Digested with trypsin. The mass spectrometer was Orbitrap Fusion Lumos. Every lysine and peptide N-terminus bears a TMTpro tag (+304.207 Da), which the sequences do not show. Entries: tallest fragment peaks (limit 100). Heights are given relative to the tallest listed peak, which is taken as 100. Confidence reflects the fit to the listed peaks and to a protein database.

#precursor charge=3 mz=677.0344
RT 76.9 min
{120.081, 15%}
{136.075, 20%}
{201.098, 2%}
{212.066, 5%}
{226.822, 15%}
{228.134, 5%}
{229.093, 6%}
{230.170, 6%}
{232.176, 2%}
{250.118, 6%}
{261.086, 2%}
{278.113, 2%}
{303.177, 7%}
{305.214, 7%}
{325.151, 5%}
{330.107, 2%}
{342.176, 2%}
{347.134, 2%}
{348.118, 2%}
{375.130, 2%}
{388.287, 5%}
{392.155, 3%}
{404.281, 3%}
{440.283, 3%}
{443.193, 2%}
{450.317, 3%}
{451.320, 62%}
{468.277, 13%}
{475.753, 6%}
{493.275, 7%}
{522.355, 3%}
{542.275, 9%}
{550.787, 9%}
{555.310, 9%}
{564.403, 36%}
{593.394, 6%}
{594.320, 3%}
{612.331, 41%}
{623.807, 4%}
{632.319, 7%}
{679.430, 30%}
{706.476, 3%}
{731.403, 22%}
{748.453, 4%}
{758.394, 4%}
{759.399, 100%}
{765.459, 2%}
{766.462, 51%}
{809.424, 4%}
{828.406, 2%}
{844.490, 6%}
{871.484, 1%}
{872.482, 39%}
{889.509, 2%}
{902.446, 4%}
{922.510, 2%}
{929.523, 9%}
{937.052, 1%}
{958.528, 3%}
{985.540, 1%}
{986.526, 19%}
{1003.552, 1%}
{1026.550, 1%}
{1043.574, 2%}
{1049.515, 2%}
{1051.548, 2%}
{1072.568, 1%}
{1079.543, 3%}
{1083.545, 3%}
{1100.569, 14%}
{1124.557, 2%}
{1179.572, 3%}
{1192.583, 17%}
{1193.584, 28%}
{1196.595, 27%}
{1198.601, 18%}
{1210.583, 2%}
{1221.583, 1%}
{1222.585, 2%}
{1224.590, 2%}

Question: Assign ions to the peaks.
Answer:
120.081  imm(F)
136.075  imm(Y)
201.098  internal NN-CO
228.134  internal LN
229.093  internal NN
250.118  internal NY-CO
278.113  internal NY
305.214  tag ion
342.176  internal LNN
392.155  internal NNY
440.283  a1
451.320  y1
468.277  b1
555.310  b2
564.403  y2
594.320  b3-H2O
612.331  b3
679.430  y3
731.403  a4
748.453  y4-H2O
759.399  b4
766.462  y4
844.490  a5
872.482  b5
929.523  y5
958.528  a6
986.526  b6
1026.550  y6-NH3
1043.574  y6
1072.568  a7
1083.545  b7-NH3
1100.569  b7

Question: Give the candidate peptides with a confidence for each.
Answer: YSGFLNNYSDLK
Confidence in the match: 0.99
Further peaks fit a co-eluting peptide: FGNWLEGAR (2+, m/z 677.37): y3 303.177, b4 809.424, y8 902.446, b5 922.510, b6 1051.548